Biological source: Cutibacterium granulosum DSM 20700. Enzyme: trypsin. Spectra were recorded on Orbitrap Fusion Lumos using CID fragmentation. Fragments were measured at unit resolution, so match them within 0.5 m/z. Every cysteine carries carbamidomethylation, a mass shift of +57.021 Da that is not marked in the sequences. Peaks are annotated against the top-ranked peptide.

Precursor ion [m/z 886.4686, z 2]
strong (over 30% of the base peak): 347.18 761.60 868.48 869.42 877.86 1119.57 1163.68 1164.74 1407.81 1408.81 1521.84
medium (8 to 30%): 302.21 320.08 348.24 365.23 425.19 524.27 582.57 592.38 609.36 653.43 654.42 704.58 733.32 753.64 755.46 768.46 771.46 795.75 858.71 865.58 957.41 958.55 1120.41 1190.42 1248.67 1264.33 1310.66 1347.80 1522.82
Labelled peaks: 347.18 (b3-H2O); 365.23 (b3); 425.19 (y3); 524.27 (y4); 582.57 (y10++); 592.38 (b5-NH3); 609.36 (b5); 653.43 (y5); 654.42 (y5 iso1); 704.58 (y12++); 761.60 (y13++); 768.46 (y6); 877.86 (precursor-H2O++); 1119.57 (b10); 1120.41 (b10 iso1); 1163.68 (y10); 1164.74 (y10 iso1); 1248.67 (b11); 1310.66 (y11); 1347.80 (b12); 1407.81 (y12); 1408.81 (y12 iso1); 1521.84 (y13); 1522.82 (y13 iso1)
Suggested sequence: HLNPFPANLDEVLHR (very strong)
Elemental formula: C80H122N24O22 | Calculated monoisotopic mass: 1770.9166 Da | Observed mass: 1770.923 Da